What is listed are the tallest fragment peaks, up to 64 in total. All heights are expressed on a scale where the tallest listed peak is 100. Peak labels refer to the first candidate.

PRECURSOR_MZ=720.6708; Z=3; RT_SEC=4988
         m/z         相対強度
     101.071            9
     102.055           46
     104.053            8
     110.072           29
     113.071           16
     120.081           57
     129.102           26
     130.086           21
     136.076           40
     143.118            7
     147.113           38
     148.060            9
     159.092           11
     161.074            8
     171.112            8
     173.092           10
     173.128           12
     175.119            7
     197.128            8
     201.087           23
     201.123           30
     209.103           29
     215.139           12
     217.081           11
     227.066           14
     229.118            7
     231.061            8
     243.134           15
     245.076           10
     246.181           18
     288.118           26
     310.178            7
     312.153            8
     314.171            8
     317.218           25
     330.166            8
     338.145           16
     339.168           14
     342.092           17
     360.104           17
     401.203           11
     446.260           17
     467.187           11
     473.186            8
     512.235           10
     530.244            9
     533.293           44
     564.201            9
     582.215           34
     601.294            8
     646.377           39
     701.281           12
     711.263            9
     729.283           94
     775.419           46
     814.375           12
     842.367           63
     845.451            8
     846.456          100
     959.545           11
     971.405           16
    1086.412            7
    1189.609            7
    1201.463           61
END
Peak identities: 147.113 = y1 | 246.181 = y2 | 317.218 = y3 | 446.260 = y4 | 533.293 = y5 | 646.377 = y6 | 775.419 = y7 | 846.456 = y8 | 959.545 = y9 | 209.103 = b2 | 338.145 = b3 | 467.187 = b4 | 582.215 = b5 | 729.283 = b6 | 842.367 = b7 | 971.405 = b8 | 1201.463 = b10 | 129.102 = y1-18 | 130.086 = y1-17 | 564.201 = b5-18 | 814.375 = a7 | 143.118 = int(AV-28) | 171.112 = int(AV) | 173.092 = int(AE-28) | 173.128 = int(LS-28) | 201.087 = int(AE) | 201.123 = int(LS) | 215.139 = int(LE-28) | 217.081 = int(SE) | 227.066 = int(ED-18) | 229.118 = int(DI) | 231.061 = int(DD) | 243.134 = int(LE) | 245.076 = int(ED) | 288.118 = int(SEA) | 312.153 = int(ELS-18) | 314.171 = int(IAE) | 330.166 = int(ELS) | 342.092 = int(EDD-18) | 360.104 = int(EDD) | 401.203 = int(AELS) | 473.186 = int(LEDD) | 102.055 = Imm-E | 110.072 = Imm-H | 120.081 = Imm-F
Peptide call: AHEEDFLEDDIAELSEAVK - secure, 99%
Mods: none; Calculated monoisotopic mass: 2158.9906 Da; Precursor error: -0.0 ppm; Explained intensity: 85%; Bonds covered: 16 of 18; Protein match: Interferon-related developmental regulator 1 (Ifrd1, Q9VQI5); Location: 274-292; Taxon: Drosophila melanogaster; Residues whose order the peaks leave open: A1-H2

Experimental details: The sample was taken from Drosophila melanogaster. Enzyme: trypsin. Spectra from Q Exactive, fragmentation method HCD.